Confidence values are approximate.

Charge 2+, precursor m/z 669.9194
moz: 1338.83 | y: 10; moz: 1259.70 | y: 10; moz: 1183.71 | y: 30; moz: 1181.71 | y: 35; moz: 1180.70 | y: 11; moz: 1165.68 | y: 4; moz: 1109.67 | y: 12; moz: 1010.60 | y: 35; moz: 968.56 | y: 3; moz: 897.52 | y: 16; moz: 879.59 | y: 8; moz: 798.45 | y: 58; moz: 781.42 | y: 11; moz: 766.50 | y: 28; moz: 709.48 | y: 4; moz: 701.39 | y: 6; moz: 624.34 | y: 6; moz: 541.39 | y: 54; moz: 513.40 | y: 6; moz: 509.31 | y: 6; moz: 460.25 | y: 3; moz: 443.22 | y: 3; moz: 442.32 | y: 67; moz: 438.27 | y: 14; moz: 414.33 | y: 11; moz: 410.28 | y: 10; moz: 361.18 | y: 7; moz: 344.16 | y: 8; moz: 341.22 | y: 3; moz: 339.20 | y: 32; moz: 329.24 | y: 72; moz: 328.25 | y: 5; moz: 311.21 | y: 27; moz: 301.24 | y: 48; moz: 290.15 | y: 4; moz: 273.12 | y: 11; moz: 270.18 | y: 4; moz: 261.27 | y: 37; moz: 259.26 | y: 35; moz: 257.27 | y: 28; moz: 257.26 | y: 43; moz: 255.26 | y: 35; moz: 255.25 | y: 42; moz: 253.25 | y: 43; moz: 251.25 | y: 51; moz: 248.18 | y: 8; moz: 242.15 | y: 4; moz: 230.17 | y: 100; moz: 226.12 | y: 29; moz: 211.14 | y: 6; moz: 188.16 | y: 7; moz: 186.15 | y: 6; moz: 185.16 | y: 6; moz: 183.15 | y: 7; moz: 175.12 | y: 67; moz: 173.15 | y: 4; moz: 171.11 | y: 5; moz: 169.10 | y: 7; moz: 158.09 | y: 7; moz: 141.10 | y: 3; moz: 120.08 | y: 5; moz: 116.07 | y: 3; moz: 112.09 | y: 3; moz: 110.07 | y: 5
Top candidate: (tmt)-VLVPAGLVADR
Estimated probability: 99%
Modifications: a TMT 6/10/11-plex tag on the N-terminus
Assignments: 112.09 is immonium R-NH3, 141.10 is internal-PA-CO, 158.09 is y1-NH3, 169.10 is internal-PA, 171.11 is internal-GL, 175.12 is y1, 226.12 is internal-PAG, 230.17 is whole tag, 242.15 is internal-AGL, 270.18 is internal-GLV, 273.12 is y2-NH3, 290.15 is y2, 301.24 is a1, 329.24 is b1, 339.20 is internal-PAGL, 341.22 is internal-AGLV, 344.16 is y3-NH3, 361.18 is y3, 414.33 is a2, 438.27 is internal-PAGLV, 442.32 is b2, 443.22 is y4-NH3, 460.25 is y4, 509.31 is internal-PAGLVA, 513.40 is a3, 541.39 is b3, 701.39 is y7, 709.48 is b5, 766.50 is b6, 781.42 is y8-NH3, 798.45 is y8, 879.59 is b7, 897.52 is y9, 1010.60 is y10, 1338.83 is parent

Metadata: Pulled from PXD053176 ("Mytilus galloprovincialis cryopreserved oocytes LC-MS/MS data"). This one is from Mytilus galloprovincialis. The sample: material: oocytes; multiplexed conditions: seawater control, DMSO 1.5 M, ethylene glycol 1.5 M, each cryoprotectant with flash freezing or monitored slow freezing; fraction: 6. Proteins were proteolysed with trypsin. Acquisition was done on LTQ Orbitrap Elite.